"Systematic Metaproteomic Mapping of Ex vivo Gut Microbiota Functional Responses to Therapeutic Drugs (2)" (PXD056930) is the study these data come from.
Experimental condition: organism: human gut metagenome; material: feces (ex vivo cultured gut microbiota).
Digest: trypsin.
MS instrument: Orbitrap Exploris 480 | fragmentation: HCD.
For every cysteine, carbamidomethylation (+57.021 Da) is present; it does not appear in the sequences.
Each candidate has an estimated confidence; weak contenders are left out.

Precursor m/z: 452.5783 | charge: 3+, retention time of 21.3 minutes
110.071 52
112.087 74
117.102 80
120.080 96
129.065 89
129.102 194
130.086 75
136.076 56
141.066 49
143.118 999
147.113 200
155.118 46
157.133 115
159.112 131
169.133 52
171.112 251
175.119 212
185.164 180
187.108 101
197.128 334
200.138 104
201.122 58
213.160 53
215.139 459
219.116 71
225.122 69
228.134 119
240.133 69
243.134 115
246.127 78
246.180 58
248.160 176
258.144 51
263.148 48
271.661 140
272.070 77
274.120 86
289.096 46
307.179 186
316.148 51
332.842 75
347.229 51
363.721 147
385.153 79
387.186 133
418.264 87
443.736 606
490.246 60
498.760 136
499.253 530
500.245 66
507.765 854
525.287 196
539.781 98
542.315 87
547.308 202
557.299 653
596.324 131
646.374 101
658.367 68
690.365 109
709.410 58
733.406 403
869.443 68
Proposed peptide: ELVQCLAPNRR
Match confidence: confident
Elemental formula: C56H98N20O17S | Theoretical neutral mass: 1354.7140 Da | Cleavages seen: 7 of 10 | Precursor neutral mass: 1354.713 Da
Peaks accounted for:
175.119: y1+
542.315: y4+
271.661: y4++
307.179: y5++
363.721: y6++
443.736: y7++
507.765: y8++
557.299: y9++
243.134: b2+
525.287: y4-NH3+
263.148: y4-NH3++
596.324: y5-NH3+
709.410: y6-NH3+
869.443: y7-NH3+
499.253: y8-NH3++
225.122: b2-H2O+
215.139: a2+
185.164: internal-LV-CO
200.138: internal-VQ-CO
213.160: internal-LV
228.134: internal-VQ
246.127: internal-CL-CO
274.120: internal-CL
289.096: internal-QC
112.087: immonium R-NH3